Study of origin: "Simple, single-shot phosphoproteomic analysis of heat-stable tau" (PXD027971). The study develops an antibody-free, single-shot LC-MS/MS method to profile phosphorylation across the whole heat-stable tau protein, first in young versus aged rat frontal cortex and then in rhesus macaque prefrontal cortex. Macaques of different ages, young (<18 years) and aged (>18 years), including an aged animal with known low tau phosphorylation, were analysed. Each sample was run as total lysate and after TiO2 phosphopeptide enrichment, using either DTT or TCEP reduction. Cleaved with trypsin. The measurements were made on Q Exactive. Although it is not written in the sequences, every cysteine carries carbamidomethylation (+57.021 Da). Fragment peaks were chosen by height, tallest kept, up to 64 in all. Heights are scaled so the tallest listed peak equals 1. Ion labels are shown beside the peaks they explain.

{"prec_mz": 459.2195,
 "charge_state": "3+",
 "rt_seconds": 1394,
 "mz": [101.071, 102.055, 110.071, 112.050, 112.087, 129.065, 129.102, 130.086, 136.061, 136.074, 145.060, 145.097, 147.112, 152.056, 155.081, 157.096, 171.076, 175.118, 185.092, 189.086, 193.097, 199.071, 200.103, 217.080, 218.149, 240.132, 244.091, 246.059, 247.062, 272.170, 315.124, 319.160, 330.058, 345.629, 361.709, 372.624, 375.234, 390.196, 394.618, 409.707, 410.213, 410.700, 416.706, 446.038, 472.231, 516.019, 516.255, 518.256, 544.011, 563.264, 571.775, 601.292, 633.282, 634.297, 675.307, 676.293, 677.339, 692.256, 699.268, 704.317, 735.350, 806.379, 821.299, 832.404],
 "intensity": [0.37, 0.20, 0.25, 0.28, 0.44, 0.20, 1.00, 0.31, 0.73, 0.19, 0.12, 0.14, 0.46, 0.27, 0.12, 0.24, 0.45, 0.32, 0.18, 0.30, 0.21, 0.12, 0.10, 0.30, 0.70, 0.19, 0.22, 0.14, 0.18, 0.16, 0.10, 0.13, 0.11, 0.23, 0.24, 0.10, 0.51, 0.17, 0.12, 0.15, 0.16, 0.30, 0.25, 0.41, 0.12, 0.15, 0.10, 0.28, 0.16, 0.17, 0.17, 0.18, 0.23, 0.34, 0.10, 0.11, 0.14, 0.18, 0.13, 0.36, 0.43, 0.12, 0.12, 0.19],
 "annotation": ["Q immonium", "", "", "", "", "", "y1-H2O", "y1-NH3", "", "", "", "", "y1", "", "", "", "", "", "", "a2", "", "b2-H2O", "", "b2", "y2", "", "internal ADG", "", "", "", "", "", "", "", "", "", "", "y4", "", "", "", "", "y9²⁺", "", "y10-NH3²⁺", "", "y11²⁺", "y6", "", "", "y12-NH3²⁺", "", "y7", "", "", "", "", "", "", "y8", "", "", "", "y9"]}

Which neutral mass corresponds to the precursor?
1374.637 Da, i.e. (m/z − 1.00728) × 3.

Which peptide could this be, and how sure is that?
TDQAQKADGAGDAK - very strong, 99%

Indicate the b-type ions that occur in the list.
b2.

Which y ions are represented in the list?
y1, y2, y4, y6, y7, y8, y9 and y11.

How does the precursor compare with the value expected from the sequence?
The deviation from the calculated m/z of 459.2198 is -0.6 ppm.